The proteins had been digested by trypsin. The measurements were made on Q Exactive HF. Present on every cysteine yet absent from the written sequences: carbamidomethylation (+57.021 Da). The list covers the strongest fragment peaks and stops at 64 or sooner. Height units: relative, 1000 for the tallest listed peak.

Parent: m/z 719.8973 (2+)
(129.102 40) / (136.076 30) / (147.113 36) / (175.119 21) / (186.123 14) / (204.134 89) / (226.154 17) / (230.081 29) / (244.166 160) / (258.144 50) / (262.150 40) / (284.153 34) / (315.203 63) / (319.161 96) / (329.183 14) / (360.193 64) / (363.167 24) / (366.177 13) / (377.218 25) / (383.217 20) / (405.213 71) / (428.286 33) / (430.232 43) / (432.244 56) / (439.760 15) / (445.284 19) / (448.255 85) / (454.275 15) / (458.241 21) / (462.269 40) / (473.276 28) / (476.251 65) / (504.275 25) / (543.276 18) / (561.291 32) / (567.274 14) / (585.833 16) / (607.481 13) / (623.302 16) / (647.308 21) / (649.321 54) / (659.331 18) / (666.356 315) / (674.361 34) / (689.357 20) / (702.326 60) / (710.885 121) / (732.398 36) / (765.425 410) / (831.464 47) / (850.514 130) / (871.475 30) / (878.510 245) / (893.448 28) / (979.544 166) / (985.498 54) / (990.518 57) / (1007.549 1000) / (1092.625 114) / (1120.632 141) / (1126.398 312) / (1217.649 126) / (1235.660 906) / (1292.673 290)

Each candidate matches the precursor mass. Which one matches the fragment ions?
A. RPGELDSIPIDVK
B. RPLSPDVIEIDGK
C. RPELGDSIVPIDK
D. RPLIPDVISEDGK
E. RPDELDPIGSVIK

B. Matched fragment ions of the b and y series: 2 for A, 16 for B, 2 for C, 6 for D and 2 for E.

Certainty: very high, 99%
Fragment matches:
129.102	y1-H2O
147.113	y1
186.123	y2-H2O
204.134	y2
319.161	y3
383.217	b7++
432.244	y4
439.760	b8++
454.275	b4
504.275	b9++
543.276	y5-H2O
561.291	y5
649.321	b6-NH3
666.356	b6
710.885	precursor-H2O++
765.425	b7
850.514	a8
878.510	b8
990.518	b9-NH3
1007.549	b9
1120.632	b10
1217.649	b11-H2O
1235.660	b11
1292.673	b12